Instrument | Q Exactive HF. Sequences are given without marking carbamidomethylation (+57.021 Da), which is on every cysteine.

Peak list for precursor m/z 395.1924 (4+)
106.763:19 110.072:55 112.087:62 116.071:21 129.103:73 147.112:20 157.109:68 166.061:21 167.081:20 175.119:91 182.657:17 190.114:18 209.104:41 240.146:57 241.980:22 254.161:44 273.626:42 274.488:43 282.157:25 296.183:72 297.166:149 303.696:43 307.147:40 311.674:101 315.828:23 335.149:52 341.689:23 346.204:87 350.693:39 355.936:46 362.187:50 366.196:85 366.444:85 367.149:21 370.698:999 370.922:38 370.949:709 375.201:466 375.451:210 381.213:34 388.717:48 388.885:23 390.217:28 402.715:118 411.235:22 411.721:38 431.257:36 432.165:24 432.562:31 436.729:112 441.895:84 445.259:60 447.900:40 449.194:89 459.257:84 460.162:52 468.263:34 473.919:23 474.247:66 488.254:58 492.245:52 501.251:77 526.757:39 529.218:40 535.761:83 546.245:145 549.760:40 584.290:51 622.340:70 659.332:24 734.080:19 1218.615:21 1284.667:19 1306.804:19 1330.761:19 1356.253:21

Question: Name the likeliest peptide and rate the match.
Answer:
1) RRPS[+79.9663]EGRLPNCR	0.99

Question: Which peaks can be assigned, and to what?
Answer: 175.119 y1, 335.149 y2, 449.194 y3, 546.245 y4, 273.626 y4++, 659.332 y5, 436.729 y7++, 501.251 y8++, 157.109 b2++, 307.147 b7+++, 432.165 y3-NH3, 529.218 y4-NH3, 492.245 y8-H2O++, 535.761 y9-H3PO4++, 584.290 y10-H3PO4++, 296.183 b2-NH3, 240.146 b4-H3PO4++, 370.698 parent-H3PO4++++, 112.087 imm. R-NH3, 370.949 parent-H3PO4++++ isotope

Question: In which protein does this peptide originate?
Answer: Retinoic acid-induced protein 1 (RAI1, Q7Z5J4), residues 1161 to 1172.